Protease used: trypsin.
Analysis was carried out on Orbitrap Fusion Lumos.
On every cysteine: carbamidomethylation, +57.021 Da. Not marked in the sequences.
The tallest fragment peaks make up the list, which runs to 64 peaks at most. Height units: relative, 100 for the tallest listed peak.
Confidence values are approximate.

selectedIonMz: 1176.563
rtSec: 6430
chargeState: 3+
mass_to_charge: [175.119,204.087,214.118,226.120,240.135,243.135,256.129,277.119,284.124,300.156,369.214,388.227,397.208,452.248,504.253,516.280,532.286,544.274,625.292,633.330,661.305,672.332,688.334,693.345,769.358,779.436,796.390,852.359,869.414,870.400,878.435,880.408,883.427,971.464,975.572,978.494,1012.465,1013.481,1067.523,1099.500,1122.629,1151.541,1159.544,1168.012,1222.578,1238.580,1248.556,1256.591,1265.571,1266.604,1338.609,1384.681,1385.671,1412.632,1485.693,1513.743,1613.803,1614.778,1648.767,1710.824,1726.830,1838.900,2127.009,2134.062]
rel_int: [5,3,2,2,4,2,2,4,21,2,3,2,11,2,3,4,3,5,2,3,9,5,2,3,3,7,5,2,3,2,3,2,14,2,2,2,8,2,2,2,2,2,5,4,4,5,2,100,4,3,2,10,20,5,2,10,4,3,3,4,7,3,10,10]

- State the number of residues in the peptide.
  30 residues.

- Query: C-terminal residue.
  R = arginine.

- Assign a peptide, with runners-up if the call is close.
  * PGELFQNTTYNFEFLNVEKPFESYTGSNVR, firm, 99%

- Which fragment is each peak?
  175.119 is y1 | 214.118 is internal NV | 243.135 is internal EL | 256.129 is a3 | 277.119 is internal FE | 284.124 is b3 | 300.156 is internal GEL | 369.214 is a4 | 388.227 is y3 | 397.208 is b4 | 516.280 is a5 | 532.286 is y5 | 544.274 is b5 | 633.330 is y6 | 672.332 is b6 | 769.358 is b7-NH3 | 796.390 is y7 | 869.414 is b8-H2O | 870.400 is b8-NH3 | 883.427 is y8 | 1012.465 is y9 | 1151.541 is b10 | 1159.544 is y10 | 1238.580 is y11-H2O | 1248.556 is b11-NH3 | 1256.591 is y11 | 1265.571 is b11 | 1384.681 is y12 | 1412.632 is b12 | 1513.743 is y13 | 1613.803 is y27-H2O^2+ | 1726.830 is y15